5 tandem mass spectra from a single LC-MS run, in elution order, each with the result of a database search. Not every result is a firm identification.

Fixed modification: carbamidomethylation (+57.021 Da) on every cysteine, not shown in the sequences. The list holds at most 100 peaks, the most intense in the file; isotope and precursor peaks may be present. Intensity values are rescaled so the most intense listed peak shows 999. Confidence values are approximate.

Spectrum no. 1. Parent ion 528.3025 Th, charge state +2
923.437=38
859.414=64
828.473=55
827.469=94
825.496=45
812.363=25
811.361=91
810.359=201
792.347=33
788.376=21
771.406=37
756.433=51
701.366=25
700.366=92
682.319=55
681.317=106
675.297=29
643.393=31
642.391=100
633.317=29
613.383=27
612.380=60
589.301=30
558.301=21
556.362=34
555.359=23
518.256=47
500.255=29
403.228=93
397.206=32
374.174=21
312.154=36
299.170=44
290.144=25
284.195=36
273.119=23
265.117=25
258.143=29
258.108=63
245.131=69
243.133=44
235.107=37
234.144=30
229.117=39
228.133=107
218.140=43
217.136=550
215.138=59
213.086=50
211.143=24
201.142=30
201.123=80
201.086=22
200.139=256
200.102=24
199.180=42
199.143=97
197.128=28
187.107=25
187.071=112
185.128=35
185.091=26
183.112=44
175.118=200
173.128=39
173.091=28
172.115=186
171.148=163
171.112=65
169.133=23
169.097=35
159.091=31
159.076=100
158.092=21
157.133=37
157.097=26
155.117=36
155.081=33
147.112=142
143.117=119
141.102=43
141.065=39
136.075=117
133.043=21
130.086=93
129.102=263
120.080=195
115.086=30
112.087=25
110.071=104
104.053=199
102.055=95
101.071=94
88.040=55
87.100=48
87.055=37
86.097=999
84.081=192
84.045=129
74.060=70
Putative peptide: unknown

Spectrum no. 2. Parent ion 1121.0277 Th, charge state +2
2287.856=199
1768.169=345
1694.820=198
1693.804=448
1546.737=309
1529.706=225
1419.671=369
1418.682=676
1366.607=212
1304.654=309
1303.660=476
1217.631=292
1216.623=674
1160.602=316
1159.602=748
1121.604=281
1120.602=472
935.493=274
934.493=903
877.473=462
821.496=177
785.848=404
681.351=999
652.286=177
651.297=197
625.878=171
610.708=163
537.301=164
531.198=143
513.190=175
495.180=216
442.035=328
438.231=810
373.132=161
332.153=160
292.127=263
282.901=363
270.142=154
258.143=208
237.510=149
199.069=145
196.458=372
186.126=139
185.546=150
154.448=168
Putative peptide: ESSSRFQDSGPQGPVGSVYQK with an M+1 precursor (85%); alternatively ESSSRFQ[Deamidated]DSGPQGPVGSVYQK (15%)
The 1 Da shift has two readings: isotope or deamidation.
Intensity explained: 61%
Assigned peaks, taking the likeliest candidate:
438.231 y3
537.301 y4
681.351 y6
877.473 y8
934.493 y9
1159.602 y11
1216.623 y12
1303.660 y13
1418.682 y14
1546.737 y15
1693.804 y16
258.143 y2-17
1529.706 y15-17
199.069 b2-18
373.132 b4-18
292.127 internal YQ
935.493 y9 M+1
1160.602 y11 M+1
1217.631 y12 M+1
1304.654 y13 M+1
1694.820 y16 M+1

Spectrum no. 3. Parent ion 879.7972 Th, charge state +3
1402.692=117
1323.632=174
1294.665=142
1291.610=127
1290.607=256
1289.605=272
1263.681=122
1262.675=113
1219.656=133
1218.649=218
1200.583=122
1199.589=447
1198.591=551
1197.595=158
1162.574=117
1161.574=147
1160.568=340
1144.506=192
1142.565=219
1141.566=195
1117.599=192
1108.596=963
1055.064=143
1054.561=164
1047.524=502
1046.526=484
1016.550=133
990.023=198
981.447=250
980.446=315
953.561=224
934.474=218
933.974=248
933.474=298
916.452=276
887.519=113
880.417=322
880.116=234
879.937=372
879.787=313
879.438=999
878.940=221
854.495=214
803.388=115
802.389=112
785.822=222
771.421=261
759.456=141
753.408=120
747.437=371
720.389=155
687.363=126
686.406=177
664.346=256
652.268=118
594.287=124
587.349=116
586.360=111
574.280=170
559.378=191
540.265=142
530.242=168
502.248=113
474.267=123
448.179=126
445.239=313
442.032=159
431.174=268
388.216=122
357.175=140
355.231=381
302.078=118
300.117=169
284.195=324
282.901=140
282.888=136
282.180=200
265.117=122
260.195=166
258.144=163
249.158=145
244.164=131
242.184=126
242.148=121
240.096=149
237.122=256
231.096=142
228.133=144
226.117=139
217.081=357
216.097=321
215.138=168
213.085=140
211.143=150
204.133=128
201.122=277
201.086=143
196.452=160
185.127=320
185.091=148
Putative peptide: TDVDVKLPDVDIKGPEIDIEGPSGK with an M+1 precursor (99%)
Intensity explained: 25%
Assigned peaks:
204.133 y2
388.216 y4
445.239 y5
574.280 y6
687.363 y7
802.389 y8
1141.566 y11
1198.591 y12
720.389 y14^2+
933.474 y18^2+
990.023 y19^2+
217.081 b2
431.174 b4
530.242 b5
771.421 b7
1197.595 b11
753.408 b7-18
502.248 a5
540.265 internal PDVDI
803.388 y8 M+1
933.974 y18^2+ M+1
934.474 y18^2+ M+2
1142.565 y11 M+1
1199.589 y12 M+1
1200.583 y12 M+2

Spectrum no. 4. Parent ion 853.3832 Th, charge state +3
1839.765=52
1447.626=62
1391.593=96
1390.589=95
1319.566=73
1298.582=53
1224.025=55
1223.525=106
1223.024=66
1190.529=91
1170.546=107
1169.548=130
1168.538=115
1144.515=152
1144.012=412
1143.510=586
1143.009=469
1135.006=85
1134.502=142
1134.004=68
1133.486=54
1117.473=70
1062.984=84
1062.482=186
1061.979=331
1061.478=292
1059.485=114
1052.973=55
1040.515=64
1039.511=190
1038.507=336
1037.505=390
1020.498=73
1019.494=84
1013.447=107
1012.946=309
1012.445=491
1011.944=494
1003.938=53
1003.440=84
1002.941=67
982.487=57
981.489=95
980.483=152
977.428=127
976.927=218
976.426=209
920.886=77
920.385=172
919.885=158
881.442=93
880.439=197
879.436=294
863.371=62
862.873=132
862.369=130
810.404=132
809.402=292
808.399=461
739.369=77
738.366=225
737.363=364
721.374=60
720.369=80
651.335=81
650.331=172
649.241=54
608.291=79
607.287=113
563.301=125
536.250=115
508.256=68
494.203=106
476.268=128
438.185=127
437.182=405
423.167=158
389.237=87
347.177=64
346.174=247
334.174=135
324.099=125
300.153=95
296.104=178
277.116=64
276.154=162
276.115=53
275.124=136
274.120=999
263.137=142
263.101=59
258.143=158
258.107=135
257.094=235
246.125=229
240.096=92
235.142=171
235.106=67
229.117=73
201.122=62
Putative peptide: LCYVALDFEQEMGTAASSSSLEK plus a sodium ion in place of a proton (+21.982 Da), site not determined (90%)
Assigned peaks:
276.154 y2
389.237 y3
476.268 y4
563.301 y5
650.331 y6
737.363 y7
808.399 y8
879.436 y9
980.483 y10
1037.505 y11
1168.538 y12
862.369 y16^2+
919.885 y17^2+
976.426 y18^2+
1011.944 y19^2+
1061.478 y20^2+
1143.009 y21^2+
1223.024 y22^2+
274.120 b2
437.182 b3
536.250 b4
607.287 b5
720.369 b6
1133.486 b9
1390.589 b11
258.143 y2-18
1019.494 y11-18
1002.941 y19-18^2+
1134.004 y21-18^2+
1134.502 y21-17^2+
246.125 a2
508.256 a4
201.122 internal SL
229.117 internal LD
235.106 internal DF-28
235.142 internal YV-28
240.096 internal QE-18
258.107 internal QE
263.101 internal DF
263.137 internal YV
296.104 internal CY-28
300.153 internal ALD
324.099 internal CY
334.174 internal YVA
423.167 internal CYV
494.203 internal CYVA
275.124 b2 M+1
438.185 b3 M+1
608.291 b5 M+1
651.335 y6 M+1
721.374 b6 M+1
738.366 y7 M+1
739.369 y7 M+2
809.402 y8 M+1
810.404 y8 M+2
862.873 y16^2+ M+1
863.371 y16^2+ M+2
880.439 y9 M+1
881.442 y9 M+2
920.385 y17^2+ M+1
920.886 y17^2+ M+2
976.927 y18^2+ M+1
977.428 y18^2+ M+2
981.489 y10 M+1
982.487 y10 M+2
1003.440 y19-18^2+ M+1
1003.938 y19-18^2+ M+2
1012.445 y19^2+ M+1
1012.946 y19^2+ M+2
1013.447 y19^2+ M+3
1020.498 y11-18 M+1
1038.507 y11 M+1
1039.511 y11 M+2
1040.515 y11 M+3
1061.979 y20^2+ M+1
1062.482 y20^2+ M+2
1062.984 y20^2+ M+3
1135.006 y21-17^2+ M+1
1143.510 y21^2+ M+1
1144.012 y21^2+ M+2
1144.515 y21^2+ M+3
1169.548 y12 M+1
1170.546 y12 M+2
1223.525 y22^2+ M+1
1224.025 y22^2+ M+2
1391.593 b11 M+1

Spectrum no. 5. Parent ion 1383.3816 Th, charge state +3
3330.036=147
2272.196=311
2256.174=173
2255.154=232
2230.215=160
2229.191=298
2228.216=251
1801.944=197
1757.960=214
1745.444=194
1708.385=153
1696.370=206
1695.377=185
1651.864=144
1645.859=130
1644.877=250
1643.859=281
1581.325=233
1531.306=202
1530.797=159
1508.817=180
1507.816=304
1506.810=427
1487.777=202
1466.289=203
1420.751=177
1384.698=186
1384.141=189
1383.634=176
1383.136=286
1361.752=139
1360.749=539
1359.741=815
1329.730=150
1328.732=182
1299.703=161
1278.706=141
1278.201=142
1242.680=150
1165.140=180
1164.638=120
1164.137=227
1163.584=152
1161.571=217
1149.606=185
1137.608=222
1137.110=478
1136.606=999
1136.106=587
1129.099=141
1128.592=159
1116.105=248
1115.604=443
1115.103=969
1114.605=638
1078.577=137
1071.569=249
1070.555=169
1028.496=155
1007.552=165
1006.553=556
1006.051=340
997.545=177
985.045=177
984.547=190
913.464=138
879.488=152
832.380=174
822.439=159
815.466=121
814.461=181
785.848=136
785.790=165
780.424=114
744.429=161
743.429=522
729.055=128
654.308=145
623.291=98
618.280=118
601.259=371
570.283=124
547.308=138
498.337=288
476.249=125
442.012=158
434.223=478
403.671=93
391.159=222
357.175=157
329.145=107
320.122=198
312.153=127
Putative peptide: FDGALNVDLTEFQTN[Deamidated]LVPYPRIHFPLATYAPVISAEK (55%); alternatively FDGALNVDLTEFQTNLVPYPRIHFPLATYAPVISAEK with an M+1 precursor (20%); alternatively FDGALNVDLTEFQ[Deamidated]TNLVPYPRIHFPLATYAPVISAEK (15%)
The 1 Da shift has two readings: isotope or deamidation.
Assigned peaks, taking the likeliest candidate:
434.223 y4
547.308 y5
743.429 y7
814.461 y8
1078.577 y10
1149.606 y11
1359.741 y13
1506.810 y14
1643.859 y15
822.439 y15^2+
320.122 b3
391.159 b4
618.280 b6
832.380 b8
601.259 b6-17
1028.496 b10-18
329.145 internal NVD
357.175 internal DGAL
744.429 y7 M+1
815.466 y8 M+1
1360.749 y13 M+1
1361.752 y13 M+2
1507.816 y14 M+1
1508.817 y14 M+2

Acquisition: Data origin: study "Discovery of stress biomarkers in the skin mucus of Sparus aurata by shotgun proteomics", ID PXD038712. Taxon: Sparus aurata. Sample conditions: material: skin mucus; treatment: hypoxia. enzyme=trypsin. Which instrument? Q Exactive.